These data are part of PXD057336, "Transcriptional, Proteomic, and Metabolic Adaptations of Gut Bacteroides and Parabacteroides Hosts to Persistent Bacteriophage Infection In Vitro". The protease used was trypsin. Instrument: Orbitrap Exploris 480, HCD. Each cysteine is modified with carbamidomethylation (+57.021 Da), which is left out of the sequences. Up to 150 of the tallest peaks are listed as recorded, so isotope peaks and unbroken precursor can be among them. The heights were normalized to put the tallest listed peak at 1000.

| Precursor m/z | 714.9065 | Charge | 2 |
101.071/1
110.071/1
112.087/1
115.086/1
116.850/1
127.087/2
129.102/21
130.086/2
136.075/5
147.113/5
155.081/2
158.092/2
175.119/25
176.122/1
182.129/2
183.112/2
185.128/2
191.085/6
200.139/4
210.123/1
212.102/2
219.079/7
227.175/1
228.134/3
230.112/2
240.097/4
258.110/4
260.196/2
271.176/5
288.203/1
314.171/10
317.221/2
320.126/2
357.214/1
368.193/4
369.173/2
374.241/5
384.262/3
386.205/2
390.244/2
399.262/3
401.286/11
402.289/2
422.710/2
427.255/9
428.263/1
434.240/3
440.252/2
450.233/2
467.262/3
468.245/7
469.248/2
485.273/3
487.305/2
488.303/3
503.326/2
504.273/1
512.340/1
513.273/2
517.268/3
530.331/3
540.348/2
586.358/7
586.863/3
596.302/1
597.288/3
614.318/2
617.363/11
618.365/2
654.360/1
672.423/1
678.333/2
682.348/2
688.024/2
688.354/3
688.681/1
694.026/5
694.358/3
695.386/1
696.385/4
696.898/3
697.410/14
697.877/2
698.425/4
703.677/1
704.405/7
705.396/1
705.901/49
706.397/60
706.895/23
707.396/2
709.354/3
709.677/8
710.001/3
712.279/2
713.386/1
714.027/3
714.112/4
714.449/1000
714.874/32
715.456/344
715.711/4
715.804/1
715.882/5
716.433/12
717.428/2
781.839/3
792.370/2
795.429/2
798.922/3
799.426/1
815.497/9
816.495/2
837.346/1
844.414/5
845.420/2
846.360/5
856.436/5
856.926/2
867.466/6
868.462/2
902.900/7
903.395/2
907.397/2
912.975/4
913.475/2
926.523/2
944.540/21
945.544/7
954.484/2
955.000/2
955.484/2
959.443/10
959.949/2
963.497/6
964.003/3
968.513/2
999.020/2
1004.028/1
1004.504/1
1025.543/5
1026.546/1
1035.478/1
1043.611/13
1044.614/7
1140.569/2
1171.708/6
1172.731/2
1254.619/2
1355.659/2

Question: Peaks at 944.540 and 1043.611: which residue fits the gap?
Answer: They sit 99.071 apart, and that matches valine (V) (residue mass 99.068).

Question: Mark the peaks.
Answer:
101.071: a1
129.102: y1-H2O
130.086: y1-NH3
147.113: y1
228.134: internal GGL
230.112: a2
240.097: b2-H2O
258.110: b2
260.196: y2
317.221: y3
357.214: y4-NH3
368.193: b3-H2O
369.173: b3-NH3
374.241: y4
386.205: b3
427.255: internal VEVV
467.262: b4-H2O
468.245: b4-NH3
469.248: b4-NH3 iso1
485.273: b4
530.331: y6
586.358: y12 2+
586.863: y12 2+ iso1
596.302: b5-H2O
597.288: b5-NH3
614.318: b5
617.363: y7
618.365: y7 iso1
698.425: y8-H2O
705.901: parent-H2O 2+
706.397: parent-NH3 2+
706.895: parent-NH3 2+ iso1
707.396: parent-NH3 2+ iso2
795.429: b7-NH3
815.497: y9
816.495: y9 iso1
926.523: y10-H2O
944.540: y10
945.544: y10 iso1
1043.611: y11
1044.614: y11 iso1
1171.708: y12

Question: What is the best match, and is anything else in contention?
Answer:
* QEKVEVVSGVGGLK (99%)
Apparently also in the isolation window: M(+15.99)ATIDKLTNDGTYSNLSKR/3 at m/z 715.36, with y1 175.119, b2 219.079, b3 320.126, y3 390.244, y6 704.405, y7 867.466, y8 968.513, b9 1004.504, y9 1025.543, y10 1140.569, y12 1355.659